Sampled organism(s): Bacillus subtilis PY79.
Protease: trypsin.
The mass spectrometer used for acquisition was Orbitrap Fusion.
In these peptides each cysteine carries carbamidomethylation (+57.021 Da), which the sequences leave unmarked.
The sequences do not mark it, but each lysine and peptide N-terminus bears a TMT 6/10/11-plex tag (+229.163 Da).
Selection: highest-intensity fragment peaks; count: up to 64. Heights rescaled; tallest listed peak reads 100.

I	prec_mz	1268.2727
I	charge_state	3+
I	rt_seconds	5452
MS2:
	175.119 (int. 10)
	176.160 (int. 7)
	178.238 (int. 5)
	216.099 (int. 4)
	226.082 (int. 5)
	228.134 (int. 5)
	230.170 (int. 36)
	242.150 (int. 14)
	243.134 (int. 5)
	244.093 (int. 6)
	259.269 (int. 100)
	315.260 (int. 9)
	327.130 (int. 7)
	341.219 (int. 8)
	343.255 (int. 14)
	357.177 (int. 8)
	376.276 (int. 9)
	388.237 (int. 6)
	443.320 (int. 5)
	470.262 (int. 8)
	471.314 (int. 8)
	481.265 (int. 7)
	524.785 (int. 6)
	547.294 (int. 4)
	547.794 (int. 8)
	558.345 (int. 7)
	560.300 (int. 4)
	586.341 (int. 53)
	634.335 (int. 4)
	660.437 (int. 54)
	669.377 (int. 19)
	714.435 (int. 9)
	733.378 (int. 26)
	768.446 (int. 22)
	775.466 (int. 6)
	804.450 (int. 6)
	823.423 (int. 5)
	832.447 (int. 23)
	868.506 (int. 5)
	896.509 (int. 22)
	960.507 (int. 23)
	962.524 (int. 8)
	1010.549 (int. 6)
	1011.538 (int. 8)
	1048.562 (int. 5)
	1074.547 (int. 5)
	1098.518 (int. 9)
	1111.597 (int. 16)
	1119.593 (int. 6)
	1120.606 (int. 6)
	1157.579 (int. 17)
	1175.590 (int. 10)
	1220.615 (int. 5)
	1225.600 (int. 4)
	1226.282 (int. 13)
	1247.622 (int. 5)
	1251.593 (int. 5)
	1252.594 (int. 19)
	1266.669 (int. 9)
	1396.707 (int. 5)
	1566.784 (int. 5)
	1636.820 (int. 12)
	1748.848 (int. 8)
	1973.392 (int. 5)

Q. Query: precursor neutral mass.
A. Computed: 3801.796 Da. Method: (m/z − 1.00728) × 3.

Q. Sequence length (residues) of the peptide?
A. A total of 29 residues.

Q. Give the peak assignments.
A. 175.119 y1 +R | 660.437 y3 +KQ | 775.466 y4 +D | 388.237 y4^2 | 481.265 y6^2 +GE | 1048.562 y7 +S | 524.785 y7^2 | 1119.593 y8 +A | 560.300 y8^2 | 1266.669 y9 +F | 343.255 b1 +L | 471.314 b2 +Q | 586.341 b3 +D | 733.378 b4 +M[Oxidation] | 832.447 b5 +V | 960.507 b6 +Q | 1074.547 b7 +N | 1175.590 b8 +T | 1636.820 y13-64 | 669.377 b4-64 | 768.446 b5-64 | 896.509 b6-64 | 1010.549 b7-64 | 1111.597 b8-64 | 1157.579 b8-18 | 315.260 a1 | 443.320 a2 | 558.345 a3 | 804.450 a5 | 216.099 int(ASG) | 357.177 int(IEN) | 470.262 int(IENI) | 230.170 tag ion | 1120.606 y8 iso1

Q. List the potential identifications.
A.
* LQDM[Oxidation]VQNTIENIEEAEASM[Oxidation]EFASGEDKQR	secure, 99%

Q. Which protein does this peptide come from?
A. Small, acid-soluble spore protein Tlp (tlp, Q45060), residues 23 to 51.